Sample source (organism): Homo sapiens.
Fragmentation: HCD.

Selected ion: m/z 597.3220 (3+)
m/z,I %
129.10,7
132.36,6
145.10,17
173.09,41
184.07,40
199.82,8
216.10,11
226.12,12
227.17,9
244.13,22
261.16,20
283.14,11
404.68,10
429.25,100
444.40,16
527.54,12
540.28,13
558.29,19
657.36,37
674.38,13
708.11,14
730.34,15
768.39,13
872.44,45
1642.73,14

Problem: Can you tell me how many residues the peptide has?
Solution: Residues: 17.

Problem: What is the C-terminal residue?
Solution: K, that is, lysine.

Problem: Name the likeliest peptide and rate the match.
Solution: TAAFVLAMLSQVEPANK
Estimated probability: 99%

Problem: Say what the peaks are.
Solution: y1-H2O (129.10); a2 (145.10); b2 (173.09); internal-SQ (216.10); b3-H2O (226.12); b3 (244.13); y2 (261.16); internal-PAN (283.14); y4 (429.25); y5-H2O (540.28); y5 (558.29); y6 (657.36); b7 (674.38); y7-NH3 (768.39); y8 (872.44)

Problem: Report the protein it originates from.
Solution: ATP-dependent RNA helicase DDX19B (DDX19B, Q9UMR2), residues 145 to 161.

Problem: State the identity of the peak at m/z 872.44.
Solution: The ion observed at m/z 872.44 is y8. It represents the last 8 residues (SQVEPANK), charge 1+.